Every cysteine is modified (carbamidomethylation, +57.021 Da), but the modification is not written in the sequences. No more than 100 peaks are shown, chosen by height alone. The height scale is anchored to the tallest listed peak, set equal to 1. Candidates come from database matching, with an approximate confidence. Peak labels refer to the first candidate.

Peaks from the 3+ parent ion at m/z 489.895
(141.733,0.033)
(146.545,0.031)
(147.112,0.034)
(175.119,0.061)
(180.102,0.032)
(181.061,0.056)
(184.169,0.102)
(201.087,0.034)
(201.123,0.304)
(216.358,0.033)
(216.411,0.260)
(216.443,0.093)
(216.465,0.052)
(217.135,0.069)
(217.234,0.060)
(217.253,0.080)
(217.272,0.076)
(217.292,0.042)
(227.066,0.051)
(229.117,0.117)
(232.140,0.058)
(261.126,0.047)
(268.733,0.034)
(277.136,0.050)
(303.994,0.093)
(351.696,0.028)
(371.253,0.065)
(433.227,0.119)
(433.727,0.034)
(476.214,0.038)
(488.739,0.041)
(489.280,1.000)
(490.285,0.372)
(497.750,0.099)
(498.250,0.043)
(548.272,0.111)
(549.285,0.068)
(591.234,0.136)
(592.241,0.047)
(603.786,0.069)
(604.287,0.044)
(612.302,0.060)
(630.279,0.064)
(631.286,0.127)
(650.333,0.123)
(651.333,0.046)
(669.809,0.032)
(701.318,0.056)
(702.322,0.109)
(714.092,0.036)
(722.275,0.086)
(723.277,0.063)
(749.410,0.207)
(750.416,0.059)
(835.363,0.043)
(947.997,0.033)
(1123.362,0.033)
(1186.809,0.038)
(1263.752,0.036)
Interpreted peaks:
y1 +R	175.119
y5^2+	351.696
y6^2+ +Y	433.227
y7^2+ +E	497.750
y8^2+ +T	548.272
y9^2+ +Q	612.302
y10^2+ +D	669.809
y9-17^2+	603.786
b2-18	227.066
y6^2+ 13C	433.727
y7^2+ 13C	498.250
y9-17^2+ 13C	604.287
Possible peptides:
#1 EDQTEYIEERR 99%
Chemical formula: C60H94N18O25 | Backbone bonds with an ion: 7 of 10 | Source protein: Heat shock protein 90, alpha (cytosolic), class A member 1, Tandem duplicate 2 (hsp90aa1.2, Q5RG12) | Residues: 190-200 | Protein's organism: Danio rerio | Neutral mass: 1466.663 Da | Order taken from the database: I7-R10

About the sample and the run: The material is from Danio rerio. Conditions of this sample: material: photoreceptor outer segments (retina); genotype: bbs1 knockout; time: adult, 5 months; extract: sucrose gradient enriched outer segments. Enzymatic digestion was performed using trypsin. Which instrument and fragmentation? Q Exactive HF and HCD.